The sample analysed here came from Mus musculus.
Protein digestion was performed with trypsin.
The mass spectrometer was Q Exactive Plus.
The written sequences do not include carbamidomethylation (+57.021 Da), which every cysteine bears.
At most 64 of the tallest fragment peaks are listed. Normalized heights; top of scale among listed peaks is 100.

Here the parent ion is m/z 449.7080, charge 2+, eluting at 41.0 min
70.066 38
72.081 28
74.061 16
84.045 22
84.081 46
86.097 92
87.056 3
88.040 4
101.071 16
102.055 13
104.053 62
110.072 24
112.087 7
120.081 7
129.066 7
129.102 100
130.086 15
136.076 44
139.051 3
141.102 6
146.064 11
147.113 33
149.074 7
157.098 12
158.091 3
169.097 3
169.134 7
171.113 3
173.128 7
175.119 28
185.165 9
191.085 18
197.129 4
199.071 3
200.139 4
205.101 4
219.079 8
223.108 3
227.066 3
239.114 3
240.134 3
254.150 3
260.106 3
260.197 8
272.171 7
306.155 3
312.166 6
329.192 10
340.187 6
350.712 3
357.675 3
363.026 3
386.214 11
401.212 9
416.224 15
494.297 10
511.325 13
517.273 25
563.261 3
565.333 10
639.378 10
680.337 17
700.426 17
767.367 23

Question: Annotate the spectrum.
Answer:
y1 +R	175.119
y3 +PG	329.192
y4 +S	416.224
y5 +T	517.273
y6 +Y	680.337
y7 +S	767.367
b2 +MS	219.079
y1-NH3	158.091
y3-NH3	312.166
a2	191.085
imm(P)	70.066
imm(T)	74.061
imm(M)	104.053
imm(R-NH3)	112.087
imm(Y)	136.076

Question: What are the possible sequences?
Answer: MSYTSPGR - almost certain

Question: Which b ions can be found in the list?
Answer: b2.

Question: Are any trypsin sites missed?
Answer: No site was missed.

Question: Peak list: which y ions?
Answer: y1, y3, y4, y5, y6 and y7.